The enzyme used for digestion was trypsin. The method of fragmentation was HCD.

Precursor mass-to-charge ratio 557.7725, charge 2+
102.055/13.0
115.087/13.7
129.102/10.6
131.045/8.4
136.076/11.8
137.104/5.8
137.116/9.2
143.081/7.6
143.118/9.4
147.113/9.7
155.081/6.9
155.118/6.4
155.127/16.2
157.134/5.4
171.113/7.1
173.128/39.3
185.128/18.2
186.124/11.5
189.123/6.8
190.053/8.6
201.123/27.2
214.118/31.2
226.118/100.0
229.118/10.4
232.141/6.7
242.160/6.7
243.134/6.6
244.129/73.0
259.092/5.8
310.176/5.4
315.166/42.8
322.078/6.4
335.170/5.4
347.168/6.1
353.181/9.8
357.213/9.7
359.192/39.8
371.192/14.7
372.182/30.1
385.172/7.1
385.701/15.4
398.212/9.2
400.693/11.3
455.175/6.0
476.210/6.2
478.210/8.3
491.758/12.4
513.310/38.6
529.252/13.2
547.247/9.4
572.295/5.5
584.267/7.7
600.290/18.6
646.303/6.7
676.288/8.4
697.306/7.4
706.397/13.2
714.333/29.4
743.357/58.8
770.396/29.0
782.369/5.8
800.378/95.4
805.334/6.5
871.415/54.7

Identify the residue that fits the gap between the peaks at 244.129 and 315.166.
The gap equals 71.037 and corresponds to alanine (A), which has a residue mass of 71.037.

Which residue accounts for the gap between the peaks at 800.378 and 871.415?
Subtraction gives 71.037, which matches the residue mass of alanine (A) (71.037).

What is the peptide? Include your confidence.
[Carbamyl]-SLAGPGTEPDK (99%)

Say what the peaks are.
imm. E 102.055, y1-H2O 129.102, b1 131.045, y1 147.113, int. GP 155.081, int. LA-CO 157.134, int. LA 185.128, b2-H2O 226.118, b2 244.129, b3 315.166, y3 359.192, int. PGTE 385.172, y8²⁺ 400.693, y6 646.303, y7 743.357, y8-H2O 782.369, y8 800.378, y9 871.415

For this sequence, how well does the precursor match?
We calculate m/z 557.7724, so the error is +0.2 ppm.

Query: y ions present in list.
y1, y3, y6, y7, y8 and y9.

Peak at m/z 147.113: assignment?
mz=147.113; ion=y1; description=the last residue (K), charge 1+

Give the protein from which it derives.
Dynamin-binding protein (DNMBP, Q6XZF7), residues 562 to 572.